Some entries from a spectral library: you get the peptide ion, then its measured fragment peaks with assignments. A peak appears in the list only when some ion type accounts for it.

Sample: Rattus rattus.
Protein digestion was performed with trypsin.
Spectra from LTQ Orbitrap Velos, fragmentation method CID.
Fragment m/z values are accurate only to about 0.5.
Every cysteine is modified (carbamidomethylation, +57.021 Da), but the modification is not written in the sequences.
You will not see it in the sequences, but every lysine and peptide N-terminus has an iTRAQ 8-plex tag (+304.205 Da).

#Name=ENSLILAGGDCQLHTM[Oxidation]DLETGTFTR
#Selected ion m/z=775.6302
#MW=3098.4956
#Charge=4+
m/z             norm. int. (%)  assignment
434.4           9               b1
488.0           33              b6^2+
523.4           36              b7^2+
581.4           11              y5
617.4           6               b3-H2O
682.5           18              y6
683.6           7               y6 M+1
709.7           20              y19^3+
747.4           21              y20^3+
748.5           48              b4
749.6           12              b4 M+1
811.6           13              y7
838.7           11              b13^2+
861.6           80              b5
862.7           25              b5 M+1
913.7           7               y15^2+
974.7           24              b6
975.8           12              b6 M+1
990.6           13              y17-H2O^2+
999.8           42              y17^2+
1028.3          100             y18^2+
1045.9          12              b7
1054.7          42              y19-H2O^2+
1063.9          32              y19^2+
1088.8          20              b17^2+
1120.3          14              y20^2+
1145.4          7               b18^2+
Est. probability: 0.99

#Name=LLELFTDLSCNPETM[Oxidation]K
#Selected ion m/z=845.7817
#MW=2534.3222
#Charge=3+
m/z             norm. int. (%)  assignment
418.4           11              b1
451.4           35              y1
452.4           7               y1 M+1
463.4           41              y5^2+
520.4           14              y6^2+
531.4           9               b2
569.0           9               b7^2+
598.4           15              y2
600.5           10              y7^2+
625.3           7               b8^2+
643.8           8               y8^2+
660.3           31              b9-H2O^2+ or b3
669.1           21              b9^2+
699.5           28              y3
773.6           29              b4
774.6           10              b4 M+1
907.5           12              y5-H2O
920.7           24              b5
921.7           13              b5 M+1
925.6           100             y5
926.6           35              y5 M+1
1021.7          12              b6
1022.7          10              b6 M+1
1034.2          13              b15-H2O^2+
1039.6          32              y6
1040.7          14              y6 M+1
1136.7          40              b7
1137.7          22              b7 M+1
1199.7          13              y7
1249.7          28              b8
1250.7          19              b8 M+1
1286.6          11              y8
1318.8          7               b9-H2O
1336.8          15              b9
1337.8          9               b9 M+1
1496.8          7               b10
1610.8          22              b11
1611.8          22              b11 M+1
Est. probability: 0.99

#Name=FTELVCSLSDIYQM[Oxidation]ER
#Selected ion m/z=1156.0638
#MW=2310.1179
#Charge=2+
m/z             norm. int. (%)  assignment
452.3           44              b1
664.4           13              b3-H2O
682.4           81              b3
683.5           27              b3 M+1
742.4           30              y5
795.4           93              b4
796.5           35              b4 M+1
855.5           47              y6
856.6           18              y6 M+1
866.7           16              a5
894.6           100             b5
895.6           27              b5 M+1
1054.7          28              b6
1055.8          19              b6 M+1
1057.6          41              y8
1236.7          38              b8-H2O
1237.7          14              b8-H2O M+1
1257.6          30              y10
1258.6          17              y10 M+1
1323.7          18              b9-H2O
1341.9          23              b9
1400.7          26              y11-NH3
1417.6          66              y11
1418.7          49              y11 M+1
1456.7          90              b10
1457.7          71              b10 M+1
1516.8          31              y12
1569.9          38              b11
1570.9          24              b11 M+1
1629.8          21              y13
1859.9          24              y15
1861.0          58              b13
1862.0          38              b13 M+1
Est. probability: 0.99

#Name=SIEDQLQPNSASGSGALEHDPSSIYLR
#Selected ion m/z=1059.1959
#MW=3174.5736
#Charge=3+
m/z             norm. int. (%)  assignment
392.3           4               b1
451.3           5               y3
505.3           3               b2
749.5           23              b4
750.5           6               b4 M+1
817.5           4               y7-H2O
835.6           100             y7
836.5           42              y7 M+1
877.5           16              b5
878.5           6               b5 M+1
950.6           15              y8
951.5           8               y8 M+1
962.6           5               a6
990.6           17              b6
991.6           7               b6 M+1
1029.8          28              y20^2+
1087.6          14              y9
1088.6          10              y9 M+1
1090.7          5               a7
1100.5          6               b7-H2O
1118.6          59              b7
1119.6          29              b7 M+1
1171.3          22              b20^2+
1214.4          7               y23^2+
1216.6          13              y10
1217.6          7               y10 M+1
1329.6          9               y11 or b9
1392.9          3               y26^2+
1400.7          3               y12
1436.5          9               b25-NH3^2+
1457.8          4               y13
1458.7          4               y13 M+1
1487.7          3               b11
1601.8          5               y15
1602.8          4               y15 M+1
1688.7          6               y16
1689.8          4               y16 M+1
Est. probability: 0.99

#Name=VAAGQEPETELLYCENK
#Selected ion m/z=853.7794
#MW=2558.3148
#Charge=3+
m/z             norm. int. (%)  assignment
404.4           24              b1
451.4           29              y1
457.4           7               b2-H2O
475.4           15              b2
509.4           12              y5^2+
546.4           18              b3
565.4           29              y2
566.4           11              y2 M+1
650.0           100             b10-H2O^2+
659.1           59              b10^2+
676.6           8               y3-H2O
694.5           35              y3
695.5           8               y3 M+1
715.6           65              b11^2+
731.5           15              b5
772.4           34              b12^2+
860.5           63              b6
861.6           28              b6 M+1
957.6           7               b7
1017.6          93              y5
1018.6          47              y5 M+1
1069.7          9               y16-H2O^2+
1086.7          17              b8
1087.6          9               b8 M+1
1316.7          12              b10
1317.6          9               b10 M+1
1429.7          10              b11
1542.8          18              b12
1543.8          18              b12 M+1
Est. probability: 0.99